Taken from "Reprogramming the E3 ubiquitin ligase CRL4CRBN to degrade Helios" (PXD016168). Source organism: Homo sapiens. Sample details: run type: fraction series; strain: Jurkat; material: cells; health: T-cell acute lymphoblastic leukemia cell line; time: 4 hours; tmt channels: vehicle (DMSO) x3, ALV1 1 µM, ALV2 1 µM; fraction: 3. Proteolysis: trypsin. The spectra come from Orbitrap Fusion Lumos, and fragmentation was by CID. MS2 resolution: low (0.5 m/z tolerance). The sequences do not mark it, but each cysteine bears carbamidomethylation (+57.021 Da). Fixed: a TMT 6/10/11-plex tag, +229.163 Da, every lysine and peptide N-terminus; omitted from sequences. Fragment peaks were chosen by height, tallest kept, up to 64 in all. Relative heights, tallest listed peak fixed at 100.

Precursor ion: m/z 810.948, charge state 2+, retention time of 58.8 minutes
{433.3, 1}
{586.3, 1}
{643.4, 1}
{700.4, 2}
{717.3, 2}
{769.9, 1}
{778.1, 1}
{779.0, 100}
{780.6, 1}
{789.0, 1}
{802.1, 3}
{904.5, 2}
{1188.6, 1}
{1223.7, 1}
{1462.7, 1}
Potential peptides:
1. PASTMGM(+15.99)GPLGK (confidence 90%)
Modified residues: oxidation on M7; Molecular formula: C64[13C]8H123N15[15N]2O20S2; Monoisotopic mass: 1619.8781 Da; Explained intensity: 10%; Bonds covered: 5 of 11; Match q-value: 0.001; Protein: Treacle protein (TCOF1, Q13428); Location: 508-519; Observed mass: 1619.881 Da
Marked peaks: 433.3 y_2, 586.3 b_4, 643.4 y_4, 700.4 y_5, 717.3 b_5, 802.1 precursor-18^2, 1188.6 b_10